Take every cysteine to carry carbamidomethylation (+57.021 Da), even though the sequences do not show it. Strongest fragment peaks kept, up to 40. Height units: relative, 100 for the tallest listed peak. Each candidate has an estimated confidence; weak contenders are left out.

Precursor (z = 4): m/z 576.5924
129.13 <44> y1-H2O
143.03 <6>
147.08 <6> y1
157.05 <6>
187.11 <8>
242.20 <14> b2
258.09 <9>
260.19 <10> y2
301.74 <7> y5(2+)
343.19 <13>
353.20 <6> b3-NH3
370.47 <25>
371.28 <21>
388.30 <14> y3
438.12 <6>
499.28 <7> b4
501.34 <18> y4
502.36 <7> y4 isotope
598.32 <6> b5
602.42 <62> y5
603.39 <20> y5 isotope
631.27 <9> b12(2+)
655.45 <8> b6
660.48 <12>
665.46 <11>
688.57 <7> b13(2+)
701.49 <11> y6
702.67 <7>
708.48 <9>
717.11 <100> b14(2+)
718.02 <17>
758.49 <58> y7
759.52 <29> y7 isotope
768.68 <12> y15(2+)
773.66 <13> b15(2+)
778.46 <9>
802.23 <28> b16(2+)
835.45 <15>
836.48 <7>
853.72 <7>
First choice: IKQEVGIARPPADGIGVTIQIK
Conf.: 99%
Modifications: none; Elemental formula: C103H179N29O30; Monoisotopic mass: 2302.3373 Da; Error: +1.4 ppm; Cleavages seen: 15 of 21; Precursor neutral mass: 2302.340 Da

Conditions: Species listed for the study: Rhizobium sp. Leaf68 and Sphingomonas sp. Leaf257. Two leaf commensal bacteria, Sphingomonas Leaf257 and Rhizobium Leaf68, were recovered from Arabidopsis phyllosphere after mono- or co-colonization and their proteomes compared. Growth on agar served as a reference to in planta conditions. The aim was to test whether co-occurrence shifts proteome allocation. Proteins were proteolysed with trypsin. Precursors were fragmented using HCD; instrument: Orbitrap Fusion. Fragment tolerance: 0.5 m/z.